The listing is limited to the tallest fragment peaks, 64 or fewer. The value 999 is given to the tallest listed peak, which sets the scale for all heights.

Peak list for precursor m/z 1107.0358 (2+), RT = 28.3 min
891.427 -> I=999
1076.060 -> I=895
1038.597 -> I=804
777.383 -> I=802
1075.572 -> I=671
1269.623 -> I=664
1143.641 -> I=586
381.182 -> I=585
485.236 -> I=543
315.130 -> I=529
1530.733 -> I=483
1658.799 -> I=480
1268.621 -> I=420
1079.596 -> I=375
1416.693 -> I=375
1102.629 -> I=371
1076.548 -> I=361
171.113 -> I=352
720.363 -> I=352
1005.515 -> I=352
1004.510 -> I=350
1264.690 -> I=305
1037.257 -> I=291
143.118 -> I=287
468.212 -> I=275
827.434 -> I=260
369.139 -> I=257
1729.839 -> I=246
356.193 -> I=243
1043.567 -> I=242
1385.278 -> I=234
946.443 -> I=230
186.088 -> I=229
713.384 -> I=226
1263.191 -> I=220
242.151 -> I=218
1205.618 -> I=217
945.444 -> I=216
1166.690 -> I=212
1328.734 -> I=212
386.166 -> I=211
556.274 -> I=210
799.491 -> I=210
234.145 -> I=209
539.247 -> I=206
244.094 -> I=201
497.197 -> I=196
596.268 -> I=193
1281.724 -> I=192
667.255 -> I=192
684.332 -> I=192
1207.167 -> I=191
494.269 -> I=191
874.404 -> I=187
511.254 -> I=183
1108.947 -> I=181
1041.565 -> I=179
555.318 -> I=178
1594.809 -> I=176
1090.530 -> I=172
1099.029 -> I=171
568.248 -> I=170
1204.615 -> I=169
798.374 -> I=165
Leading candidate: AVANEAGANFYTINGPEIM[Oxidation]SK (prob. 50%); or AVANEAGANFYTINGPELM[Oxidation]SK (prob. 50%)
Ions assigned (first sequence): 143.12: a_2, 171.11: b_2, 234.15: y_2, 242.15: b_3, 315.13: internal ANE, 356.19: b_4, 381.18: y_3, 386.17: internal ANEA, 468.21: b_5-NH3, 485.24: b_5, 494.27: y_4, 539.25: b_6-NH3, 556.27: b_6, 596.27: b_7-NH3, 684.33: b_8, 713.38: y_7-CH4SO, 720.36: y_6, 777.38: y_7, 798.37: b_9, 874.40: y_8-NH3, 891.43: y_8, 945.44: b_10, 946.44: b_10 13C, 1004.51: y_9, 1005.52: y_9 13C, 1041.57: y_10-CH4SO, 1268.62: y_11

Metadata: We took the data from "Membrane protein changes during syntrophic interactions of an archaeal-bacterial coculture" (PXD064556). Organisms in this study: Nitratidesulfovibrio vulgaris str. Hildenborough and Methanococcus maripaludis S2. Sample conditions: treatment: monoculture; material: whole cells; medium: CCMA medium, anaerobic, 37 °C; time: stationary phase. The proteins underwent trypsin digestion. Instrument: Orbitrap Exploris 480; fragmentation: HCD.